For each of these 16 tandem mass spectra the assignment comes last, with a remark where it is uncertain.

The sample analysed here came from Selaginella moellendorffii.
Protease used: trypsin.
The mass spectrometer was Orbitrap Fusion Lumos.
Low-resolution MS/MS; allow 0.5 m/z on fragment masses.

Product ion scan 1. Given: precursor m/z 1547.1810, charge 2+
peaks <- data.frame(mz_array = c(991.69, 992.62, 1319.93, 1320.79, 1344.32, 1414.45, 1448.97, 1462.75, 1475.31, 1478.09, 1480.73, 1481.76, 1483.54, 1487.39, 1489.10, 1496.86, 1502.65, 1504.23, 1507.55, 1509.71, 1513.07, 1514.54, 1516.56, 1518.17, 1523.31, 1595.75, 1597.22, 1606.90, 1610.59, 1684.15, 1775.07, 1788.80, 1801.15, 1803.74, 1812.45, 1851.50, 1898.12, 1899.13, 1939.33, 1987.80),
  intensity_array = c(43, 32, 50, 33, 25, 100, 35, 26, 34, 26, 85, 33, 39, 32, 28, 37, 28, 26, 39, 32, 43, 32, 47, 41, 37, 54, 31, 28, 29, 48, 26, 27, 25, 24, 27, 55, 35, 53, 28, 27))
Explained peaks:
  991.69 y9
  992.62 y9 isotope
  1319.93 y12
  1320.79 y12 isotope
  1448.97 y13
  1595.75 y14
  1898.12 y17
Assignment: SGVYWSWNNTSQSFENTLSEEASDPEK picked at isotope +1 0.35 or SGVYWSWN[+0.9840]NTSQSFENTLSEEASDPEK 0.10 or SGVYWSWNN[+0.9840]TSQSFENTLSEEASDPEK 0.10 or another sequence or form 0.45
A deamidated peptide is hard to tell from a heavier isotope of the unmodified one.

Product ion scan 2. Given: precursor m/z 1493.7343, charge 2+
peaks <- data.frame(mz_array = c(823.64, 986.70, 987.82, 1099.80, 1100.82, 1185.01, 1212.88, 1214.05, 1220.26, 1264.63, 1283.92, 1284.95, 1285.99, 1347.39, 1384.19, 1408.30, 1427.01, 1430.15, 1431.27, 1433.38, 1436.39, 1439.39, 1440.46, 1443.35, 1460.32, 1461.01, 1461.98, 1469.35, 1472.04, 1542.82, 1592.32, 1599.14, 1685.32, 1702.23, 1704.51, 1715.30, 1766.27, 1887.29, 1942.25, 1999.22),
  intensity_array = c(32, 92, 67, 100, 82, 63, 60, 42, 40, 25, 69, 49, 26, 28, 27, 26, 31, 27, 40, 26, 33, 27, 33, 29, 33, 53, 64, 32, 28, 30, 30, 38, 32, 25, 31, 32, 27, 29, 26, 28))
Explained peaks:
  823.64 y9
  986.70 y10
  987.82 y10 isotope
  1099.80 y11
  1100.82 y11 isotope
  1212.88 y12
  1214.05 y12 isotope
  1283.92 y13
  1284.95 y13 isotope
  1599.14 y16
  1999.22 b20
Assignment: DGSSISAPIESNLDDTVALLYSSGTTGVSK picked at isotope +2 0.40 or DGSSISAPIESN[+0.9840]LDDTVALLYSSGTTGVSK picked at isotope +1 0.15 or another sequence or form 0.45
A deamidated peptide is hard to tell from a heavier isotope of the unmodified one.

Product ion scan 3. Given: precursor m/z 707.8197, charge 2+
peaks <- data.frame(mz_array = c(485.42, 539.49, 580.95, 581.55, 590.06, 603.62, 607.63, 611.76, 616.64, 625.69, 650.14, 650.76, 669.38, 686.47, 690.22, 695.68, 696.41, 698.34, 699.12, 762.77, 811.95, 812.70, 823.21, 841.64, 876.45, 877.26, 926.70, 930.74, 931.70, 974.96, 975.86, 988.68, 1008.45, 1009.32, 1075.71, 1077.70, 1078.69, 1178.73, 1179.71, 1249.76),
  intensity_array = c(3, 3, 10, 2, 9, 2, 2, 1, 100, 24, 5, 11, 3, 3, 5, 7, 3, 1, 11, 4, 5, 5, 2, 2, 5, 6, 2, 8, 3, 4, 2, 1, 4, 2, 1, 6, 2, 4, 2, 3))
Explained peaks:
  485.42 y4
  686.47 b7-17
  699.12 p-18(2+)
  841.64 y8
  930.74 b10
  931.70 b10 isotope
  1077.70 b11
  1078.69 b11 isotope
  1178.73 b12
  1179.71 b12 isotope
  1249.76 b13
Assignment: NPGASFEGGIM[+15.9949]TAF 0.90
Theoretical neutral mass: 1413.6235 Da
Share of listed intensity explained: 17%
Bond coverage: 5 of 13
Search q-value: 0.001
Order not shown by the fragments: N1-F6, E7-I10

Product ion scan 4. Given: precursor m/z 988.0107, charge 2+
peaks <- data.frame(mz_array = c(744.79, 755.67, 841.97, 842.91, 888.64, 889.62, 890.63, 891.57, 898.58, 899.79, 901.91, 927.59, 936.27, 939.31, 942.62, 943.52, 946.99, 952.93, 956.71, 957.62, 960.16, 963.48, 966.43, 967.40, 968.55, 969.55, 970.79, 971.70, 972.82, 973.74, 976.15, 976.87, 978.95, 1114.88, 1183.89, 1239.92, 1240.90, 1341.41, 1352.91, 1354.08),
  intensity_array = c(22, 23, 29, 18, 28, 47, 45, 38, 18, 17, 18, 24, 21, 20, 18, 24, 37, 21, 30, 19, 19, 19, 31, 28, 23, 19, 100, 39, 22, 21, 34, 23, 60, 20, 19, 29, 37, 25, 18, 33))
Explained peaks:
  755.67 y7
  889.62 b8
  970.79 y9
  971.70 y9 isotope
  978.95 p-18(2+)
  1239.92 y12
  1352.91 y13
Assignment: YESIELGPDSKPDSPVIK picked at isotope +1 0.30 or another sequence or form 0.70

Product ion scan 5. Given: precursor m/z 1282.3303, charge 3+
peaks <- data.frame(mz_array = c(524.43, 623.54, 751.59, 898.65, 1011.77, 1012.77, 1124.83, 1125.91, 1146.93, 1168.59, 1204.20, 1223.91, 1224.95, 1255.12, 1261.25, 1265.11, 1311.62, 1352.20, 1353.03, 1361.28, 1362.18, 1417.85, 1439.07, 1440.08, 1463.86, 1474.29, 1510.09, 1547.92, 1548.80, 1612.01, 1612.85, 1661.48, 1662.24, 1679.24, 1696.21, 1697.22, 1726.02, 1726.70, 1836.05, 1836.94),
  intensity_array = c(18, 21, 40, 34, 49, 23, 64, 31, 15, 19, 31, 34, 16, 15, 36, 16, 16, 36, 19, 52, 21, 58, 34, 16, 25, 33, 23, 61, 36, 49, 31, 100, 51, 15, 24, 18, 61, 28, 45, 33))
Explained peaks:
  524.43 y4
  623.54 y5
  751.59 y7
  898.65 y8
  1011.77 y9
  1012.77 y9 isotope
  1124.83 y10
  1125.91 y10 isotope
  1168.59 b22(2+)
  1204.20 b23(2+)
  1223.91 y11
  1224.95 y11 isotope
  1311.62 b25(2+)
  1361.28 b26(2+)
  1417.85 b27(2+)
  1439.07 y13
  1440.08 y13 isotope
  1474.29 b28(2+)
  1510.09 y14
  1547.92 b29(2+)
  1612.01 b31(2+)
  1661.48 b32(2+)
  1696.21 y15
  1697.22 y15 isotope
  1726.02 b33(2+)
  1836.05 b35(2+)
Assignment: EGGLDYLGN[+0.9840]PSLVHAQSILAIWASQVILM[+15.9949]GAVEGYR 0.30 or EGGLDYLGNPSLVHAQ[+0.9840]SILAIWASQVILM[+15.9949]GAVEGYR 0.15 or another sequence or form 0.55
Too few site-determining ions to place the modification firmly.

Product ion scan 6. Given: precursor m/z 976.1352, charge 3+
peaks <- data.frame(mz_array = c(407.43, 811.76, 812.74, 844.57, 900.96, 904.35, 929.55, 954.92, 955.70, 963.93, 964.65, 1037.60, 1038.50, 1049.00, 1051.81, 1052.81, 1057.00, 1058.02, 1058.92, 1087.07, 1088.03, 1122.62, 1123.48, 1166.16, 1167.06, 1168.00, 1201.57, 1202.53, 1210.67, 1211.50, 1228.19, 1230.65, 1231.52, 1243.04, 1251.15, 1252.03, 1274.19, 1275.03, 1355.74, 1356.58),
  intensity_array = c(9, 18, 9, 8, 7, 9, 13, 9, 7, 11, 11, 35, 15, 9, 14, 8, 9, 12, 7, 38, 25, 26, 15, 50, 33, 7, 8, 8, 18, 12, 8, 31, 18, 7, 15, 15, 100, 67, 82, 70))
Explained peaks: none
Assignment: no peptide assigned

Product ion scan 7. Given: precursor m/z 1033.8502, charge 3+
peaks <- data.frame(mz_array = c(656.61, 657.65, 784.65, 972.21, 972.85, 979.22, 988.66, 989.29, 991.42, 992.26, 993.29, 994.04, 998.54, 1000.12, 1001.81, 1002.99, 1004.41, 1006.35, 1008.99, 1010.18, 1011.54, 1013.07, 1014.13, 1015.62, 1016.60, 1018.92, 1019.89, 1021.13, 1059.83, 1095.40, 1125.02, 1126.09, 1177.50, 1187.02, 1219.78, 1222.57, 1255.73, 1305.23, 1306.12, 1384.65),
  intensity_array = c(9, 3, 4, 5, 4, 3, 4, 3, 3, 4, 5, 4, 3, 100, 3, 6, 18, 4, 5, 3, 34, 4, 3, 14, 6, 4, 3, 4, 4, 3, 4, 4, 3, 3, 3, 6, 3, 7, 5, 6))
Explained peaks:
  656.61 y6
  657.65 y6 isotope
  784.65 y8
  1011.54 b19-18(2+)
  1059.83 y10
  1219.78 b12-17
Assignment: AGLVSLYQDASMLTFEGQQFQGAPNIANK picked at isotope +1 0.25 or KPGWSTIEINDRFHEFTAGEKFQHPK 0.15 or AGLVSLYQ[+0.9840]DASMLTFEGQQFQGAPNIANK 0.05 or another sequence or form 0.55

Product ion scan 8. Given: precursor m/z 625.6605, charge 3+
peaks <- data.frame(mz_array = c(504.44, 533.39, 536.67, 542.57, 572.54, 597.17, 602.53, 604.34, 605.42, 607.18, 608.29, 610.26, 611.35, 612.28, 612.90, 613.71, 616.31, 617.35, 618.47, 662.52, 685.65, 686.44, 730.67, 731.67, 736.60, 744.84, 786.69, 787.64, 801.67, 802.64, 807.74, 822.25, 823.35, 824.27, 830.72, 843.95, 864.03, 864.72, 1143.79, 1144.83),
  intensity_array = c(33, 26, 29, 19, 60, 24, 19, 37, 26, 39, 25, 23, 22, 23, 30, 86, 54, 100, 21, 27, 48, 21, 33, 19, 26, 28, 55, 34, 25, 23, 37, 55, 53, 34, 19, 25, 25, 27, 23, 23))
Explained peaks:
  504.44 y4
  542.57 b5
  572.54 b11(2+)
  617.35 y5
  618.47 y5 isotope
  685.65 b13(2+)
  730.67 y6
  731.67 y6 isotope
  801.67 y7
  807.74 b15(2+)
  864.03 b16(2+)
  1143.79 b11
Assignment: NLENANSSLEAIIEDLK picked at isotope +2 0.90
Theoretical neutral mass: 1871.9476 Da
Share of listed intensity explained: 33%
Bond coverage: 7 of 16
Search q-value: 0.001
Order not shown by the fragments: N1-A5, N6-E10, E14-D15

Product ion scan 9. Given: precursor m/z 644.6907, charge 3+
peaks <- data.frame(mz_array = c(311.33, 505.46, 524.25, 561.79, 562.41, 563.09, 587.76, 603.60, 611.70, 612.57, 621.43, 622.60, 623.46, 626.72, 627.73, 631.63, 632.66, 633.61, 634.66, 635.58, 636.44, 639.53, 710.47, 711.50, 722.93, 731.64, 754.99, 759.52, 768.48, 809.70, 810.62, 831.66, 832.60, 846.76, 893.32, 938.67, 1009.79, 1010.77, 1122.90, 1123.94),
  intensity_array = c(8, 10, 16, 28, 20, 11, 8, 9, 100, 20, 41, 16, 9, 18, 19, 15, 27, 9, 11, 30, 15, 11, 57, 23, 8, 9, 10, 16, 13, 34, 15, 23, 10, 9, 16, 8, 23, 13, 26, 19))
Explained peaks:
  311.33 y5-18(2+)
  505.46 b11(2+)
  524.25 y4
  611.70 b13(2+)
  621.43 y5-18
  622.60 y5-18 isotope
  639.53 y5
  710.47 y6
  711.50 y6 isotope
  731.64 y14(2+)
  754.99 b16(2+)
  768.48 b8
  809.70 y7
  810.62 y7 isotope
  893.32 b18(2+)
  938.67 b10
  1009.79 b11
  1010.77 b11 isotope
  1122.90 b12
  1123.94 b12 isotope
Assignment: LGDLAGLQIGALVADTFEK picked at isotope +1 0.90
Theoretical neutral mass: 1930.0411 Da
Share of listed intensity explained: 60%
Bond coverage: 10 of 18
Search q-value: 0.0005
Order not shown by the fragments: L1-A5, G6-Q8, I9-G10, F17-E18

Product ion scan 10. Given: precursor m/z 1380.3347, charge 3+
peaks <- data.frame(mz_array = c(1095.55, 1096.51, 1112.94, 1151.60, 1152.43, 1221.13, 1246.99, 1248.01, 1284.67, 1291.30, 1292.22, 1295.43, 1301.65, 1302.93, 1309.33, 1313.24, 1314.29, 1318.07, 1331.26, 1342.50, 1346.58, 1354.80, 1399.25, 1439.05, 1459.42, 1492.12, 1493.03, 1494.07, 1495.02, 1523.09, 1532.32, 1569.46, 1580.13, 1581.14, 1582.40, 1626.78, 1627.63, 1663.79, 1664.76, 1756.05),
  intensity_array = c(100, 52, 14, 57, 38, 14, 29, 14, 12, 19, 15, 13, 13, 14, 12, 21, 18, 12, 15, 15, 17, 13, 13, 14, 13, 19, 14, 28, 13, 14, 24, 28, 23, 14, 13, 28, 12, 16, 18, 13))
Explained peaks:
  1095.55 b10-18 or y12-17
  1663.79 b30(2+)
  1756.05 y18
Assignment: DGPYNILNPEDYFQDGFYAYGFNPEVGSVGVPLAATIK picked at isotope +1 0.25 or LQEDM[+15.9949]YISWIQFSGWSFTYNVVVTNNYKASYLQK 0.10 or another sequence or form 0.65
Different peptides fit this precursor.

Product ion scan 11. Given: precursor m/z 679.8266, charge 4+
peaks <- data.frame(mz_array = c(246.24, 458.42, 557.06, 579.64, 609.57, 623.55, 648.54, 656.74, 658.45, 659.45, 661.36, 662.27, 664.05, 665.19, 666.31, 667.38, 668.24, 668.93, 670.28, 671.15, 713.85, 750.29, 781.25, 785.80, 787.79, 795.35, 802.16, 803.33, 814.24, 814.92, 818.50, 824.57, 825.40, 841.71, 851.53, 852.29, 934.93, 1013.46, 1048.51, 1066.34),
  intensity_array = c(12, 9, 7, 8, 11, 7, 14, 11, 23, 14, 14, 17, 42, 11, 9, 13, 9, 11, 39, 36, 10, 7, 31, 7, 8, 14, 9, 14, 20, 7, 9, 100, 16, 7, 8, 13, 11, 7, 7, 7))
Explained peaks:
  246.24 y2
  458.42 y4
  609.57 y12(2+)
  668.93 y13-18(2+)
  713.85 y14(2+) or y19(3+)
  750.29 b12(2+)
  795.35 y15(2+)
  851.53 y16(2+)
Assignment: M[+15.9949]EVSDHWIIYAHATEGSVSKPDAR picked at isotope +1 0.75 or another sequence or form 0.25

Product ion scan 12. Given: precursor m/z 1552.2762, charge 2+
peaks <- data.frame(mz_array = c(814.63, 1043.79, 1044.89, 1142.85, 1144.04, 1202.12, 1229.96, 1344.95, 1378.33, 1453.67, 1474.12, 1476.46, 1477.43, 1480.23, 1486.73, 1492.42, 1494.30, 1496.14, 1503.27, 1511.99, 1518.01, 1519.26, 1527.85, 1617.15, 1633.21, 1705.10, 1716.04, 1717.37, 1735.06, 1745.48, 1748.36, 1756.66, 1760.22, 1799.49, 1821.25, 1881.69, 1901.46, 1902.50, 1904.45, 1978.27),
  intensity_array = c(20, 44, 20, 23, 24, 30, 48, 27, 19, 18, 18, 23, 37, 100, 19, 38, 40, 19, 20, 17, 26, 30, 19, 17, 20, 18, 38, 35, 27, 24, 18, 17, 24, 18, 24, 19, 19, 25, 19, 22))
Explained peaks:
  814.63 y7
  1043.79 y9
  1044.89 y9 isotope
  1142.85 y10
  1229.96 y11
  1344.95 y12
  1480.23 y27(2+)
  1716.04 y15
  1978.27 y17
Assignment: GSPSLTGTPILTFDNQEDSVTQQLQNGVR picked at isotope +1 0.85 or another sequence or form 0.15
Theoretical neutral mass: 3101.5265 Da
Share of listed intensity explained: 32%
Bond coverage: 8 of 28
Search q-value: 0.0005
Order not shown by the fragments: G1-S2, P3-T12, F13-D14, N15-E17, T21-Q22, Q23-R29

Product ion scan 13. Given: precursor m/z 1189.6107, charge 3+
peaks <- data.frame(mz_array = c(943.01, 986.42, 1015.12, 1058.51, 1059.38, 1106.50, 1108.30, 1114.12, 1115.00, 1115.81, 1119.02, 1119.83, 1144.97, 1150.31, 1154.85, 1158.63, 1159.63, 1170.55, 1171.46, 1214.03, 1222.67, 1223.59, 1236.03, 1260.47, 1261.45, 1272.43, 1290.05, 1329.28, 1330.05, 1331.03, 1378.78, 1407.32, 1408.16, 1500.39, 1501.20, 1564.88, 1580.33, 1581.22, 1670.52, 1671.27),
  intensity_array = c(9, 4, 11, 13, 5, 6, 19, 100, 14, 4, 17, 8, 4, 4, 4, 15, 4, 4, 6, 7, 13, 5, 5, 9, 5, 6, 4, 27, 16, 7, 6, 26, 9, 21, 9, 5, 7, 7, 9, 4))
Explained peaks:
  943.01 y16(2+)
  986.42 y17(2+)
  1015.12 y18(2+)
  1058.51 y19(2+)
  1114.12 y30(3+)
  1158.63 y21(2+)
  1170.55 b22(2+)
  1222.67 y22(2+)
  1272.43 y23(2+)
  1329.28 y24(2+) or b25-18(2+)
  1378.78 y25(2+)
  1407.32 y26(2+)
  1500.39 y27(2+)
  1564.88 y28(2+)
  1670.52 y30(2+)
Assignment: LNPNEWGVNVQSLSGSPAN[+0.9840]FQVYTALLKPHER 0.40 or LNPNEWGVNVQSLSGSPANFQ[+0.9840]VYTALLKPHER 0.35 or another sequence or form 0.25
Too few site-determining ions to place the modification firmly.

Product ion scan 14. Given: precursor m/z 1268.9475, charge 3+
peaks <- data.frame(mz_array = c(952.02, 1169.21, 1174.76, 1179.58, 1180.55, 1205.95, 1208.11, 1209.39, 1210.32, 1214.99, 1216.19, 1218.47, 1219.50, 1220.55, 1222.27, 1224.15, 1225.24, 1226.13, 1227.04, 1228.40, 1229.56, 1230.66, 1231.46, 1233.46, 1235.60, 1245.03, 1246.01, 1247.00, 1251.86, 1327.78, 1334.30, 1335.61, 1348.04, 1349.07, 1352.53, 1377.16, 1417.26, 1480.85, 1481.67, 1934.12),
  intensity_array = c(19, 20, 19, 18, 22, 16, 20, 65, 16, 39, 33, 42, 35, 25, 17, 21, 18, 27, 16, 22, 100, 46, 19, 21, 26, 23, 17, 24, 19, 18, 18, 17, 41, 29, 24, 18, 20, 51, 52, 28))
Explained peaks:
  1180.55 y22(2+)
  1229.56 y23(2+)
Assignment: FKEWEASGVSIIPVLSQPDGSWM[+15.9949]GESGYVQAAFSK picked at isotope +1 0.50 or FKEWEASGVSIIPVLSQPDGSWM[+15.9949]GESGYVQ[+0.9840]AAFSK 0.05 or another sequence or form 0.45
A deamidated peptide is hard to tell from a heavier isotope of the unmodified one.

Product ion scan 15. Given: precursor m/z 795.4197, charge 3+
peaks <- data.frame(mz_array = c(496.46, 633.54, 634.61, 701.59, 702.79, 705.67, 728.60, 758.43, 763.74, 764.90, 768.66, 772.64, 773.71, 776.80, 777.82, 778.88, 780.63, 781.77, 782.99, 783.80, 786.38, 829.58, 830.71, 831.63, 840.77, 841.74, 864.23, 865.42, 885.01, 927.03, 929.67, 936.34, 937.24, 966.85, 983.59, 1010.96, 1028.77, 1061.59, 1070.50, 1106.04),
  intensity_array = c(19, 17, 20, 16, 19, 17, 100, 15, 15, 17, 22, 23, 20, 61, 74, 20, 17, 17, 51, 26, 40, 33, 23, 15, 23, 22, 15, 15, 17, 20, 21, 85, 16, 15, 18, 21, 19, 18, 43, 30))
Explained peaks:
  634.61 y5
  705.67 y6
  776.80 y7
  840.77 b17(2+)
  936.34 y18(2+)
  966.85 b10
  1070.50 b21(2+)
  1106.04 b22(2+) or y10
Assignment: TVISIPNGPSELAVTEAAW[+31.9898]GLAR 0.35 or another sequence or form 0.65

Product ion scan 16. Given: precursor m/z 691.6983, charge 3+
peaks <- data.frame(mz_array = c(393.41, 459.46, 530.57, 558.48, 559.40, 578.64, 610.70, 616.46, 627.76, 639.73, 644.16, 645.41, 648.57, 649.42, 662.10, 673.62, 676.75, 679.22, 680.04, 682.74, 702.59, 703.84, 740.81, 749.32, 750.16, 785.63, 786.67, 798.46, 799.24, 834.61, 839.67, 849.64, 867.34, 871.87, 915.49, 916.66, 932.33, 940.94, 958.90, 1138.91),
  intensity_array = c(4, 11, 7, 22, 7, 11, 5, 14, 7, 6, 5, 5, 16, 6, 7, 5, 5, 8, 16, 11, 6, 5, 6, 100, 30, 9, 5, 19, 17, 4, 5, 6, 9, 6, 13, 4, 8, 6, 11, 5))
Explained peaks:
  578.64 y16(3+) or b11(2+)
  648.57 y18(3+) or y6
  749.32 y14(2+)
  785.63 y7
  786.67 y7 isotope
  798.46 y15(2+)
  867.34 y16(2+)
Assignment: EPIHVPIAIGEMHGATMLR picked at isotope +1 0.90
Theoretical neutral mass: 2071.0707 Da
Share of listed intensity explained: 37%
Bond coverage: 4 of 18
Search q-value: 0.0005
Order not shown by the fragments: E1-I3, P6-M12, H13-R19